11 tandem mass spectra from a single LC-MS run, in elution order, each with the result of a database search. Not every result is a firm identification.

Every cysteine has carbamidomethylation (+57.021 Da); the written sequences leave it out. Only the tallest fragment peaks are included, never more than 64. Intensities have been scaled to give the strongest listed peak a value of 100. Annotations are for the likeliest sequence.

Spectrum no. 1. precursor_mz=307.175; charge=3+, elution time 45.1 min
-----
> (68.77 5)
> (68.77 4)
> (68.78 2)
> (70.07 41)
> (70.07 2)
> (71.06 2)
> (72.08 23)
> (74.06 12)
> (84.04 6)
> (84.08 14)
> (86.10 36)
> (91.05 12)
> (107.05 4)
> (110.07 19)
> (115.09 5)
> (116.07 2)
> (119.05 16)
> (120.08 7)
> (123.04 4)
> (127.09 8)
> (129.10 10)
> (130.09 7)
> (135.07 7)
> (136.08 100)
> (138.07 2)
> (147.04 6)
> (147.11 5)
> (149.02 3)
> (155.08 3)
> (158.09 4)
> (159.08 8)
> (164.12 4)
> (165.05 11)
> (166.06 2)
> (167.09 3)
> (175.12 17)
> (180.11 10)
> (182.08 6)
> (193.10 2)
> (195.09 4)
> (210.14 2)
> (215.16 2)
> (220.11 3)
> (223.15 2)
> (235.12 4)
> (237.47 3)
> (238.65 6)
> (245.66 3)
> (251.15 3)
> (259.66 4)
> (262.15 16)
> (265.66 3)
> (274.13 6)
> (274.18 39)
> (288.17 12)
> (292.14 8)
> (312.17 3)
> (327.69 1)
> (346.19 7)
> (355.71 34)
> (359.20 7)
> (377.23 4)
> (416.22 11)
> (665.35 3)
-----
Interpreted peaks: 70.07 -> imm P, 86.10 -> imm L/I, 72.08 -> imm V, 110.07 -> imm H, 175.12 -> y1, 262.15 -> y2, 416.22 -> y4, 180.11 -> y3²⁺, 292.14 -> b3, 127.09 -> a2, 359.20 -> y3, 274.13 -> b3-H2O, 158.09 -> y1-NH3, 155.08 -> b2
Proposed peptide: GPHLVGPSR (confidence 0.99)
Chemical formula: C40H66N14O11; Theoretical neutral mass: 918.5035 Da; Neutral mass: 918.503 Da; Stretches of unproven order: G1-P2, L4-V5

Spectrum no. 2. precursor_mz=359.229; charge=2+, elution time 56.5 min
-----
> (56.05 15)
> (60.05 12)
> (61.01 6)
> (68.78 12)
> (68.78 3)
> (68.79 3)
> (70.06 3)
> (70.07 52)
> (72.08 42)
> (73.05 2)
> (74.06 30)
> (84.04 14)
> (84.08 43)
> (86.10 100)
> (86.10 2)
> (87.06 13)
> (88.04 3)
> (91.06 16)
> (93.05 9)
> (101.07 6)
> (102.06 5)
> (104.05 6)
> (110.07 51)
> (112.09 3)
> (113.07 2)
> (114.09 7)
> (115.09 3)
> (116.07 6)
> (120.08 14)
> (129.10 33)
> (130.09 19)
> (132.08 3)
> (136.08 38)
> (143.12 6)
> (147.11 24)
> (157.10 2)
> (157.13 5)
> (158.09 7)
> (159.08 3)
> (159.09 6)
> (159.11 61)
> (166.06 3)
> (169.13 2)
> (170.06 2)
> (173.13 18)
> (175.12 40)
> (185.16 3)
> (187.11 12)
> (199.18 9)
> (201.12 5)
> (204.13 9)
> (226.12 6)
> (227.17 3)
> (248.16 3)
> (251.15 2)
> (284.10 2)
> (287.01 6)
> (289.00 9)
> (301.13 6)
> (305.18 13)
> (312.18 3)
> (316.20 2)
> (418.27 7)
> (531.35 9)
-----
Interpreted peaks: 86.10 -> imm L/I, 159.11 -> a2, 84.08 -> imm K-NH3, 72.08 -> imm V, 129.10 -> y1-H2O, 74.06 -> imm T, 147.11 -> y1, 130.09 -> y1-NH3, 305.18 -> y3, 187.11 -> b2, 60.05 -> a1, 531.35 -> y5, 418.27 -> y4, 201.12 -> y4-NH3²⁺, 248.16 -> y2
Proposed peptide: SVLIGTK (confidence 0.45); SVLLGTK (confidence 0.45)
Neutral mass: 716.443 Da

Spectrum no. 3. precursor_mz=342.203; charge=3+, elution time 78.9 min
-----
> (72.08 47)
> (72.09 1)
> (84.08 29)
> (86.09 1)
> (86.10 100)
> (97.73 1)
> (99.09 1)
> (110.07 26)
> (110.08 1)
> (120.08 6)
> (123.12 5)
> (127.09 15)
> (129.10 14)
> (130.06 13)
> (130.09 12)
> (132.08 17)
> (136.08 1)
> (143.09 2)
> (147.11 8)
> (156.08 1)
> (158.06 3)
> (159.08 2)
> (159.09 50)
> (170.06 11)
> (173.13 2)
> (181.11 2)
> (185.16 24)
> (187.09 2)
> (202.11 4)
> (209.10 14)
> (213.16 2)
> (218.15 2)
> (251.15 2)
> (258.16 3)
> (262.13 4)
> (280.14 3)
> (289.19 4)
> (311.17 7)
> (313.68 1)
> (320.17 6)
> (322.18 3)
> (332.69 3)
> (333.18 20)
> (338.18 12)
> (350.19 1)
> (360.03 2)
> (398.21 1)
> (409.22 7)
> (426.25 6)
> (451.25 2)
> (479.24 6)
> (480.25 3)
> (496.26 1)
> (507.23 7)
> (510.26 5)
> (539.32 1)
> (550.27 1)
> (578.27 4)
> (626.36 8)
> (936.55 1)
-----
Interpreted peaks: 86.10 -> imm L/I, 159.09 -> imm W, 72.08 -> imm V, 84.08 -> imm K-NH3, 110.07 -> imm H, 185.16 -> a2, 209.10 -> HA internal, 129.10 -> y1-H2O, 130.09 -> y1-NH3, 338.18 -> SIH internal, 147.11 -> y1, 626.36 -> y6, 409.22 -> y4-NH3, 426.25 -> y4, 320.17 -> SIH-H2O internal, 289.19 -> y3, 280.14 -> HAA internal, 322.18 -> IHA internal, 251.15 -> IH internal, 218.15 -> y2, 181.11 -> HA-CO internal, 213.16 -> b2, 313.68 -> y6²⁺, 398.21 -> y7-NH3²⁺, 539.32 -> y5
Proposed peptide: LVWSIHAAK (confidence 0.99)
Chemical formula: C49H77N13O11; Theoretical neutral mass: 1023.5866 Da; Neutral mass: 1023.587 Da; Stretches of unproven order: L1-V2

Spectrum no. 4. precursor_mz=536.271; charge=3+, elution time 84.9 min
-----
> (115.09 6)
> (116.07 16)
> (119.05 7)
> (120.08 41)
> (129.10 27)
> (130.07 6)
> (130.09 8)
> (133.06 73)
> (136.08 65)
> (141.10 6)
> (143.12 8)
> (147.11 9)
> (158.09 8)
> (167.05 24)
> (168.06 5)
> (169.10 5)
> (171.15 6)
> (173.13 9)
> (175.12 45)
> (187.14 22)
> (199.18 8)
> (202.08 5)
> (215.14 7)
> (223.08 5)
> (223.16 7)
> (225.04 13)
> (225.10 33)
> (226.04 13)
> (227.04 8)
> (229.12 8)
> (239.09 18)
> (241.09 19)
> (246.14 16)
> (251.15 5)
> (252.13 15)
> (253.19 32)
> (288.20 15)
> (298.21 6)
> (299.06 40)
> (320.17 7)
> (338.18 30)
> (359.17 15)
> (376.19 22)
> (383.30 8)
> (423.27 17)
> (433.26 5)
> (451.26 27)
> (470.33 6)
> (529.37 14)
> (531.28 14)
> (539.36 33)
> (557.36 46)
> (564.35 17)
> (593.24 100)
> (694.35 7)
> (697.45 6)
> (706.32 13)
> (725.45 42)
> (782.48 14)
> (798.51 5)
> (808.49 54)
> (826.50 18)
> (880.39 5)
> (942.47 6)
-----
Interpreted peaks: 593.24 -> y5, 136.08 -> imm Y, 175.12 -> y1, 338.18 -> LSH internal, 451.26 -> b4, 376.19 -> y3, 564.35 -> b5, 423.27 -> a4, 359.17 -> y3-NH3, 706.32 -> y6, 158.09 -> y1-NH3, 199.18 -> a2, 320.17 -> LSH-H2O internal, 433.26 -> b4-H2O, 880.39 -> y8
Proposed peptide: ILSHIYSSLGCNSR (confidence 0.99)
Chemical formula: C68H111N21O22S; Theoretical neutral mass: 1605.7933 Da; Neutral mass: 1605.791 Da; Stretches of unproven order: I1-H4, G10-C11, N12-S13

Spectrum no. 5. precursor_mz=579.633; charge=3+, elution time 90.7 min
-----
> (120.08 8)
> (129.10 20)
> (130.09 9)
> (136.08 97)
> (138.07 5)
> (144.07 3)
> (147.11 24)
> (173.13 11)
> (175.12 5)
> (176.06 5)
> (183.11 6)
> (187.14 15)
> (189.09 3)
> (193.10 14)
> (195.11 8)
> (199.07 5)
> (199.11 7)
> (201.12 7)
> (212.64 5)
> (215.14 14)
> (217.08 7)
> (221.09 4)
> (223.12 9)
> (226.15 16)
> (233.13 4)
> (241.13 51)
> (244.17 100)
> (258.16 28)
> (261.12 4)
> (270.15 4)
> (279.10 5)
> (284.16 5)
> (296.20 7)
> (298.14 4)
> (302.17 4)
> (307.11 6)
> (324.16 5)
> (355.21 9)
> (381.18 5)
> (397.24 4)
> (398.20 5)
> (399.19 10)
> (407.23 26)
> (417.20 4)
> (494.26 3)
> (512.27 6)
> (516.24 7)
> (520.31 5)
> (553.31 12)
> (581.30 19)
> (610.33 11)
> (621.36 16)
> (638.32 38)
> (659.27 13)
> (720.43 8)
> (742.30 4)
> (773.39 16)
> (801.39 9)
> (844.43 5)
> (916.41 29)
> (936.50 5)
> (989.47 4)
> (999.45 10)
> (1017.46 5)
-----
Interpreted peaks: 244.17 -> y2, 136.08 -> imm Y, 241.13 -> b2-NH3, 638.32 -> b6, 916.41 -> b8, 258.16 -> b2, 407.23 -> y3, 147.11 -> y1, 129.10 -> y1-H2O, 581.30 -> b5, 773.39 -> a7, 226.15 -> y2-H2O, 621.36 -> y5, 187.14 -> TL-CO internal, 193.10 -> GY-CO internal, 215.14 -> TL internal, 659.27 -> PPEGYD internal, 553.31 -> a5, 173.13 -> TV-CO internal, 610.33 -> a6, 999.45 -> b9-H2O, 801.39 -> b7, 355.21 -> b3, 130.09 -> y1-NH3, 720.43 -> y6, 195.11 -> PP internal, 201.12 -> TV internal, 217.08 -> DT internal, 183.11 -> TV-H2O internal, 279.10 -> YD internal, 199.07 -> DT-H2O internal, 1017.46 -> b9, 324.16 -> PPE internal, 520.31 -> y4, 381.18 -> PPEG internal, 284.16 -> TVT-H2O internal, 936.50 -> y8, 302.17 -> TVT internal, 233.13 -> YP-CO internal, 417.20 -> DTVT internal, 989.47 -> a9, 261.12 -> YP internal, 221.09 -> GY internal, 189.09 -> DT-CO internal
Proposed peptide: TRPPEGYDTVTLYPK (confidence 0.99)
Chemical formula: C79H121N19O25; Theoretical neutral mass: 1735.8781 Da; Neutral mass: 1735.877 Da; Stretches of unproven order: T1-R2, P4-E5

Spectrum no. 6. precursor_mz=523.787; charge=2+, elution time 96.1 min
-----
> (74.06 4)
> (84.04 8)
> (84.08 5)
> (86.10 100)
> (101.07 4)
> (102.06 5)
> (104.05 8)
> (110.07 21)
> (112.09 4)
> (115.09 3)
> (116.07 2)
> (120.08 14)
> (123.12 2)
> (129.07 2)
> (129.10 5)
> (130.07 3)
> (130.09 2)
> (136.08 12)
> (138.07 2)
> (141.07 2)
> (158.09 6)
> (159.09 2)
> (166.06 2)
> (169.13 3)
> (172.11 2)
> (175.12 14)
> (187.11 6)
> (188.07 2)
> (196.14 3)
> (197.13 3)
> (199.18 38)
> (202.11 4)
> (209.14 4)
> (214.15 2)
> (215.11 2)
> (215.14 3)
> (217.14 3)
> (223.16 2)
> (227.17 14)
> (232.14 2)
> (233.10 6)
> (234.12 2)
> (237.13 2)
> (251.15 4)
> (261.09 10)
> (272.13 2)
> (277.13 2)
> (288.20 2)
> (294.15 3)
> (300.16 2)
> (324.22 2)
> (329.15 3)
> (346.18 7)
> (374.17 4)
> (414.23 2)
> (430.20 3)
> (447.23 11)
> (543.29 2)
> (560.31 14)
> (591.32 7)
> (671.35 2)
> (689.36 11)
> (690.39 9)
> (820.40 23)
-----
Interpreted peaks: 86.10 -> imm L/I, 199.18 -> a2, 820.40 -> y8, 175.12 -> y1, 227.17 -> b2, 560.31 -> y6, 689.36 -> y7, 447.23 -> y5, 261.09 -> ME internal, 104.05 -> imm M, 84.04 -> imm E-H2O, 346.18 -> y4, 233.10 -> ME-CO internal, 158.09 -> y1-NH3, 102.06 -> imm E, 112.09 -> imm R-NH3, 74.06 -> imm T, 374.17 -> IME internal, 197.13 -> LT-H2O internal, 329.15 -> y4-NH3, 215.14 -> LT internal, 430.20 -> y5-NH3, 215.11 -> y2-NH3, 232.14 -> y2, 671.35 -> y7-H2O, 272.13 -> y3-NH3, 543.29 -> y6-NH3
Proposed peptide: LIMELTGGGR (confidence 0.99)
Chemical formula: C44H79N13O14S; Theoretical neutral mass: 1045.5590 Da; Neutral mass: 1045.559 Da; Stretches of unproven order: none

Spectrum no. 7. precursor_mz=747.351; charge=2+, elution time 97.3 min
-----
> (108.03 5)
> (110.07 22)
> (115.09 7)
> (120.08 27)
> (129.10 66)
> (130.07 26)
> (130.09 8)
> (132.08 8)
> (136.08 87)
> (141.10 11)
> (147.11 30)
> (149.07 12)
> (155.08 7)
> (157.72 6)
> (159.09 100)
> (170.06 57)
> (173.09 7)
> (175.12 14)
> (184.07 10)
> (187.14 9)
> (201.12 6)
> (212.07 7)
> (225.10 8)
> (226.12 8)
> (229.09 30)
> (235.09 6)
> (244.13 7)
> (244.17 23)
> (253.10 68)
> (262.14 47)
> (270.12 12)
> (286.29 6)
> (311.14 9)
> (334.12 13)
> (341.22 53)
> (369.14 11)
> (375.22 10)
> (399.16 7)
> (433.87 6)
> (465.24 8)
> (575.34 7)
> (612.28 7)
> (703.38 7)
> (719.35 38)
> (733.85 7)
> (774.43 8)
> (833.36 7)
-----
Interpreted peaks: 159.09 -> imm W, 129.10 -> y1-H2O, 262.14 -> y2, 147.11 -> y1, 334.12 -> b2, 270.12 -> b2-CH4SO, 375.22 -> y3, 130.09 -> y1-NH3, 774.43 -> y7, 244.13 -> y2-H2O, 575.34 -> y5, 399.16 -> b3-CH4SO
Proposed peptide: WM(+15.99)EEQAQSLIDK (confidence 0.90)
Chemical formula: C64H100N16O23S; Theoretical neutral mass: 1492.6868 Da; Neutral mass: 1492.687 Da; Stretches of unproven order: W1-M2, E3-Q5, A6-Q7, S8-L9

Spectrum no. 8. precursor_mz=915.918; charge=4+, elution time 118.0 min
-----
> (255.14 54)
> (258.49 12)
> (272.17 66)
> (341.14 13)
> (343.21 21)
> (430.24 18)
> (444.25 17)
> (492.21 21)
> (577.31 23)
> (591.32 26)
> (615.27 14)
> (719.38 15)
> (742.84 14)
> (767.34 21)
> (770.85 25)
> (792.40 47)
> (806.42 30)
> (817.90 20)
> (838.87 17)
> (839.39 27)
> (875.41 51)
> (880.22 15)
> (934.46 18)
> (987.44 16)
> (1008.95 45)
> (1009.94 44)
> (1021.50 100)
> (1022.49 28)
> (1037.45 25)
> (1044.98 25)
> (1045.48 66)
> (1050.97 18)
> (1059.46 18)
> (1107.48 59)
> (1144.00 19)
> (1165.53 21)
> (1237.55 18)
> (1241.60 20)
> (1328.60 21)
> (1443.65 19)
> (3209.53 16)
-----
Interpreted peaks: nothing assigned
Proposed peptide: no reliable match
Neutral mass: 3659.643 Da

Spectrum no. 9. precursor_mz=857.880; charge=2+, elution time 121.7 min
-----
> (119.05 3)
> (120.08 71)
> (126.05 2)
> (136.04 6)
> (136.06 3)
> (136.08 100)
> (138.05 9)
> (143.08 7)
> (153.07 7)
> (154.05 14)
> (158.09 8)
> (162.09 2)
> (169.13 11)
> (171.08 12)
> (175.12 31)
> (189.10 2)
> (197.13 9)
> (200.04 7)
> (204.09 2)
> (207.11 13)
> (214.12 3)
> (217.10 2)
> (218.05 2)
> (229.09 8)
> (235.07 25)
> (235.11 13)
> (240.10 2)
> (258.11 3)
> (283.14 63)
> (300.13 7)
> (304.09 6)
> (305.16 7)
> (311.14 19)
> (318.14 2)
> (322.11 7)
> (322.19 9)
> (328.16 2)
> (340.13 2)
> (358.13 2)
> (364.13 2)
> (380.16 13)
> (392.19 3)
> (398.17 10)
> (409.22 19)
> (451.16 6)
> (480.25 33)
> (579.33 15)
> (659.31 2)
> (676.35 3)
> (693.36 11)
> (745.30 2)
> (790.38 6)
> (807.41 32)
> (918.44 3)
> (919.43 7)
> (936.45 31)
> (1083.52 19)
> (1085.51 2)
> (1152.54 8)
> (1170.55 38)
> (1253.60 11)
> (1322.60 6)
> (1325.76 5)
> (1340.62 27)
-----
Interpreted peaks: 136.08 -> imm Y, 120.08 -> imm F, 283.14 -> a2, 1170.55 -> y10, 480.25 -> y4, 807.41 -> y7, 175.12 -> y1, 936.45 -> y8, 1340.62 -> y12-CH4SO, 235.07 -> SM(+15.99) internal, 1083.52 -> y9, 409.22 -> y3, 311.14 -> b2, 579.33 -> y5, 207.11 -> FS-CO internal, 380.16 -> b3-H2O, 235.11 -> FS internal, 693.36 -> y6, 398.17 -> b3, 322.19 -> y2, 1152.54 -> y10-H2O, 158.09 -> y1-NH3, 229.09 -> NN internal, 305.16 -> y2-NH3, 322.11 -> SM(+15.99)S internal, 919.43 -> y8-NH3, 790.38 -> y7-NH3, 304.09 -> SM(+15.99)S-H2O internal, 918.44 -> y8-H2O, 214.12 -> NV internal, 392.19 -> y3-NH3, 676.35 -> y6-NH3, 328.16 -> NNV internal, 358.13 -> ENN internal, 340.13 -> ENN-H2O internal, 217.10 -> FS-H2O internal
Proposed peptide: YFSM(+15.99)SFENNVASFR (confidence 0.99)
Chemical formula: C77H107N19O24S; Theoretical neutral mass: 1713.7457 Da; Neutral mass: 1713.745 Da; Stretches of unproven order: Y1-F2

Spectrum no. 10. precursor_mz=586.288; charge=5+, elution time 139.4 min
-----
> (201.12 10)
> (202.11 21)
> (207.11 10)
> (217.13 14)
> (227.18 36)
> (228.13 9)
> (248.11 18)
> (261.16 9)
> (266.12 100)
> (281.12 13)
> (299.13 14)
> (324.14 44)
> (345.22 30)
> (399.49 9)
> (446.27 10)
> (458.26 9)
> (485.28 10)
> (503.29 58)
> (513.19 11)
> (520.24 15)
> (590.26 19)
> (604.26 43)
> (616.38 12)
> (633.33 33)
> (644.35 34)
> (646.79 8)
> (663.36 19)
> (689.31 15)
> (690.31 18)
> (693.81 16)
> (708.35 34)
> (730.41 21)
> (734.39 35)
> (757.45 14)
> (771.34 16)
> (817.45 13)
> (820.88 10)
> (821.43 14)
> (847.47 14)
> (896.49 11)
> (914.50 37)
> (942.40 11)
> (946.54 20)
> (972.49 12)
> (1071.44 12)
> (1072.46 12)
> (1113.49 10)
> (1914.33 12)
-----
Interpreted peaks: 266.12 -> b3, 503.29 -> y5, 604.26 -> b10²⁺, 914.50 -> y9, 345.22 -> y3, 730.41 -> y7, 248.11 -> b3-H2O, 771.34 -> b20³⁺, 689.31 -> b12²⁺, 299.13 -> PSN internal, 281.12 -> PSN-H2O internal, 817.45 -> y8, 616.38 -> y6, 896.49 -> y9-H2O, 485.28 -> y5-H2O, 446.27 -> y4, 228.13 -> NL internal
Proposed peptide: AGHPFMWNEHLGYVLTCPSNLGTGLR (confidence 0.90)
Chemical formula: C131H195N37O36S2; Theoretical neutral mass: 2926.4007 Da; Neutral mass: 2926.404 Da; Stretches of unproven order: A1-H3, P4-H10, L11-G12, Y13-C17, G24-R26

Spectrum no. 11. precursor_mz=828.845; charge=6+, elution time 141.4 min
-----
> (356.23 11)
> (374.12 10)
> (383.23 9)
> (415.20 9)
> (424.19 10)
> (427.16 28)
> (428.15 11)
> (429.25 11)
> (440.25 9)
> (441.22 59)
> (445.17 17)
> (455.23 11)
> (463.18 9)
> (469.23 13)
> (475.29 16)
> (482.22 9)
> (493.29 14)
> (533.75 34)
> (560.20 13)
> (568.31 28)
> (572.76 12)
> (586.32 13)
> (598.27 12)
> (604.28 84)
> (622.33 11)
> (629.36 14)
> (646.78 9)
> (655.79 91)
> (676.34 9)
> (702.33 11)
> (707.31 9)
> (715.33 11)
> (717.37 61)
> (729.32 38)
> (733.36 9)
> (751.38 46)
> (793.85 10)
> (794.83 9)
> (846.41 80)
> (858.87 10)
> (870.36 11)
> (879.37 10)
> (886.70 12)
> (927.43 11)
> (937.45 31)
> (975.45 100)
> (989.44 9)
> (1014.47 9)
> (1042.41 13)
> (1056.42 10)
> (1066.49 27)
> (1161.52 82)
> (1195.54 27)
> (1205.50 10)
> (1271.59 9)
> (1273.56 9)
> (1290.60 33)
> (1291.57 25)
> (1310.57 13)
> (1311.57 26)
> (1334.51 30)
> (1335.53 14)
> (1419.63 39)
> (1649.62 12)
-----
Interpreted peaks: 975.45 -> y7, 655.79 -> b10²⁺, 604.28 -> y4, 1161.52 -> y8, 846.41 -> y6, 717.37 -> y5, 441.22 -> y3, 751.38 -> b6, 1419.63 -> y10, 729.32 -> b11²⁺, 533.75 -> b8²⁺, 1290.60 -> y9, 937.45 -> b7, 427.16 -> EEW-H2O internal, 1195.54 -> b9, 1066.49 -> b8, 445.17 -> EEW internal, 475.29 -> b4-H2O, 493.29 -> b4, 469.23 -> b7²⁺, 1310.57 -> b10, 560.20 -> WEED internal, 598.27 -> b9²⁺, 572.76 -> y8-NH3²⁺, 356.23 -> b3, 622.33 -> b5, 858.87 -> y13-H2O²⁺, 793.85 -> b12²⁺, 424.19 -> y3-NH3, 374.12 -> EED internal, 1273.56 -> y9-NH3, 463.18 -> FEEG internal, 794.83 -> y12-NH3²⁺, 415.20 -> y6-NH3²⁺, 646.78 -> b10-H2O²⁺, 733.36 -> b6-H2O
Proposed peptide: KQVHEEWEEDFEEGQEYYEREEGYDEGEEEWEEIYHER (confidence 0.90)
Chemical formula: C217H291N53O83; Theoretical neutral mass: 4967.0179 Da; Neutral mass: 4967.026 Da; Stretches of unproven order: K1-V3, E13-E28, H36-R38

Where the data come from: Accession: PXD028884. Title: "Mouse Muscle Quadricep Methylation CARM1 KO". The sample comes from Mus musculus. The study asks how loss of the arginine methyltransferase CARM1 in skeletal muscle changes the protein arginine methylome. Quadriceps muscle from mice with a muscle-specific CARM1 knockout and from controls was digested, and methyl peptides were enriched by high pH strong cation exchange and by immunoaffinity purification for monomethyl, asymmetric dimethyl and symmetric dimethyl arginine. Experimental condition: material: quadriceps muscle; genotype: CARM1 muscle knockout; extract: monomethyl arginine immunoaffinity enrichment. Proteolysis was carried out with trypsin. The instrument in this experiment was Q Exactive HF; ions were fragmented by HCD.